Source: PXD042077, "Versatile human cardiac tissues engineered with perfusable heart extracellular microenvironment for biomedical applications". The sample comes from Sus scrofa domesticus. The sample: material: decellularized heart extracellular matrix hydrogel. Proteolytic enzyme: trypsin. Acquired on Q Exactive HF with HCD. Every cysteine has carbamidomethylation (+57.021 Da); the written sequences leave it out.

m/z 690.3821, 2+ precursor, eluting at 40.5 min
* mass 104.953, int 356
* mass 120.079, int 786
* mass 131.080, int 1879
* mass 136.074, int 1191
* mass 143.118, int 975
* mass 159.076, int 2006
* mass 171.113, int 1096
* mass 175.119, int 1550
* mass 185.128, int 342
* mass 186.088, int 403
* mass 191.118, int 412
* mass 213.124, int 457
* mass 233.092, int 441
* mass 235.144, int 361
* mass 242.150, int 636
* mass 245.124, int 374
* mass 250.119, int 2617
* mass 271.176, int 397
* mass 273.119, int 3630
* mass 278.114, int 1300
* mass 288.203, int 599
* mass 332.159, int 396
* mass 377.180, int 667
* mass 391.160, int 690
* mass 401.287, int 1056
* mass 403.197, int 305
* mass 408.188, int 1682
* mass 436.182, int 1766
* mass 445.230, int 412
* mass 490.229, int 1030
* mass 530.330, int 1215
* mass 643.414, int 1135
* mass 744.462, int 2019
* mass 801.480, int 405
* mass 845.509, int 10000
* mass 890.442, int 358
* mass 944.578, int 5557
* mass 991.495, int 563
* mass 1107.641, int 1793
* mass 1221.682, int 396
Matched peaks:
175.119 → y1
288.203 → y2
401.287 → y3
530.330 → y4
643.414 → y5
744.462 → y6
845.509 → y7
944.578 → y8
1107.641 → y9
1221.682 → y10
159.076 → b2
273.119 → b3
436.182 → b4
271.176 → y2-NH3
131.080 → a2
245.124 → a3
408.188 → a4
186.088 → int. AN
250.119 → int. NY-CO
278.114 → int. NY
377.180 → int. NYV
445.230 → int. TTLE
136.074 → imm. Y
Candidate peptides:
1. SANYVTTLEILR [99%]
Modifications: none | Formula: C61H102N16O20 | Measured neutral mass: 1378.750 Da | Residues the ladder does not order: S1-A2